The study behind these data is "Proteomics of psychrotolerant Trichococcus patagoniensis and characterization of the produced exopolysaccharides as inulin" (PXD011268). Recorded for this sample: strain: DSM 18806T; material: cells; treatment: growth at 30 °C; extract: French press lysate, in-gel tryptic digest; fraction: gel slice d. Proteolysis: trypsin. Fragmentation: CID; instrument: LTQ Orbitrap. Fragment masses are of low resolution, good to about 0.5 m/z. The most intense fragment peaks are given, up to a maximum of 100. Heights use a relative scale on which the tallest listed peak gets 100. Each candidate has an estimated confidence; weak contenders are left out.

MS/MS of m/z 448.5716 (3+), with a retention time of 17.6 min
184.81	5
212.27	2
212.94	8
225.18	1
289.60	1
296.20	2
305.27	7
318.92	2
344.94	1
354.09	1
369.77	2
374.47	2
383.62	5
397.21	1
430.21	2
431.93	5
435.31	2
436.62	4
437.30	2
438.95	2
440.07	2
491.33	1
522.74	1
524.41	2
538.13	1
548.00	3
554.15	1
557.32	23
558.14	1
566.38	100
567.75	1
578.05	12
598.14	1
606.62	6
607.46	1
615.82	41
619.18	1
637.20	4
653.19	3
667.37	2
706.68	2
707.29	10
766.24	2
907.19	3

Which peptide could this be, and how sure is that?
IVSHSIESAC[+57.0215]LK, 99%

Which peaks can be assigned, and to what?
212.94 -> b2, 383.62 -> b7 2+, 557.32 -> y10-H2O 2+, 566.38 -> y10 2+, 578.05 -> y5, 606.62 -> y11-H2O 2+, 615.82 -> y11 2+, 637.20 -> b6, 707.29 -> y6, 766.24 -> b7, 907.19 -> y8

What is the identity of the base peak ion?
The signal at m/z 566.38 corresponds to y10 2+, namely the last 10 residues (SHSIESACLK), charge 2+.

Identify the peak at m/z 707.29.
Ion: y6. m/z: 707.29. Corresponds to the last 6 residues (ESACLK), charge 1+.

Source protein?
Peptide deformylase (def, A0A2T5IRD1), residues 97 to 108.